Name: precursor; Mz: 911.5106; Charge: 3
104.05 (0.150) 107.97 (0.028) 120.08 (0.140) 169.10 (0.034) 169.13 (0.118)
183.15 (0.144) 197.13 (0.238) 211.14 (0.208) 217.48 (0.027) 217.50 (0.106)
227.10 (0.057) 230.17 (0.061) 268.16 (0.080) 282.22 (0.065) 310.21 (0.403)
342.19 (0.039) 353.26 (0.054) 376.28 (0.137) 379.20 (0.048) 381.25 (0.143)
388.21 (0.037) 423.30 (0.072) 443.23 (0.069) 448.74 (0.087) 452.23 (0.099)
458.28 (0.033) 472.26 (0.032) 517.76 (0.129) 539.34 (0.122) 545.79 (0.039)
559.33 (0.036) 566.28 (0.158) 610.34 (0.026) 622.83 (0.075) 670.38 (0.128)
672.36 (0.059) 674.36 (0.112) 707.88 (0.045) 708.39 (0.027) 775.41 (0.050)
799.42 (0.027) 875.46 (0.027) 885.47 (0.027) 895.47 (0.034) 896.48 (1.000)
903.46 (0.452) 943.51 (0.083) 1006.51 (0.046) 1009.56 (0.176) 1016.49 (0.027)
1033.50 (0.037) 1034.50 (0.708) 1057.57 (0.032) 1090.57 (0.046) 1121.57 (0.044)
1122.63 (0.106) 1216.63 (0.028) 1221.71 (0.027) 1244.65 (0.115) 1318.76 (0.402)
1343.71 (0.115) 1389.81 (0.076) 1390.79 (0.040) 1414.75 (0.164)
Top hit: (tmt)-EVTDTQMPLVAPVILPEMYK(tmt)
Estimated confidence: near certain, 99%
Other possibilities: none in contention
Theoretical neutral mass: 2731.4946 Da
Error: +5.6 ppm
Explained intensity: 77%
Bond coverage: 16 of 19
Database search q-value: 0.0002
Source protein: Importin 9 (Ipo9, D4A857)
Protein's organism: Rattus norvegicus
Neutral mass: 2731.510 Da
Order not shown by the fragments: E1-V2, P8-L9, V13-I14
Peak annotations:
104.05 (0.150)(Imm-M) 107.97 (0.028)(unassigned) 120.08 (0.140)(unassigned) 169.10 (0.034)(AP internal) 169.13 (0.118)(PV-CO internal)
183.15 (0.144)(PL-CO internal) 197.13 (0.238)(PV internal) 211.14 (0.208)(PL internal) 217.48 (0.027)(unassigned) 217.50 (0.106)(unassigned)
227.10 (0.057)(PE internal) 230.17 (0.061)(cleaved tag) 268.16 (0.080)(VAP internal) 282.22 (0.065)(unassigned) 310.21 (0.403)(PLV internal)
342.19 (0.039)(MPL internal) 353.26 (0.054)(unassigned) 376.28 (0.137)(y1+) 379.20 (0.048)(unassigned) 381.25 (0.143)(PLVA internal)
388.21 (0.037)(unassigned) 423.30 (0.072)(PVIL internal) 443.23 (0.069)(unassigned) 448.74 (0.087)(y5++) 452.23 (0.099)(unassigned)
458.28 (0.033)(b2+) 472.26 (0.032)(unassigned) 517.76 (0.129)(unassigned) 539.34 (0.122)(y2+) 545.79 (0.039)(unassigned)
559.33 (0.036)(b3+) 566.28 (0.158)(unassigned) 610.34 (0.026)(unassigned) 622.83 (0.075)(unassigned) 670.38 (0.128)(y3+)
672.36 (0.059)(unassigned) 674.36 (0.112)(b4+) 707.88 (0.045)(unassigned) 708.39 (0.027)(unassigned) 775.41 (0.050)(b5+)
799.42 (0.027)(y4+) 875.46 (0.027)(unassigned) 885.47 (0.027)(unassigned) 895.47 (0.034)(unassigned) 896.48 (1.000)(y5+)
903.46 (0.452)(b6+) 943.51 (0.083)(unassigned) 1006.51 (0.046)(a7+) 1009.56 (0.176)(y6+) 1016.49 (0.027)(b7-H2O+)
1033.50 (0.037)(unassigned) 1034.50 (0.708)(b7+) 1057.57 (0.032)(unassigned) 1090.57 (0.046)(unassigned) 1121.57 (0.044)(unassigned)
1122.63 (0.106)(unassigned) 1216.63 (0.028)(unassigned) 1221.71 (0.027)(y8+) 1244.65 (0.115)(b9+) 1318.76 (0.402)(y9+)
1343.71 (0.115)(b10+) 1389.81 (0.076)(y10+) 1390.79 (0.040)(unassigned) 1414.75 (0.164)(b11+)

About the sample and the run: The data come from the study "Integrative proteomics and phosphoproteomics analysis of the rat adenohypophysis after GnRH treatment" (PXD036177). The analysed material came from Rattus norvegicus. The sample: material: adenohypophysis; multiplexed conditions: negative control and GnRH (gonadorelin) treated. Enzymatic digestion was performed using trypsin. Recorded with HCD fragmentation (instrument: Q Exactive HF).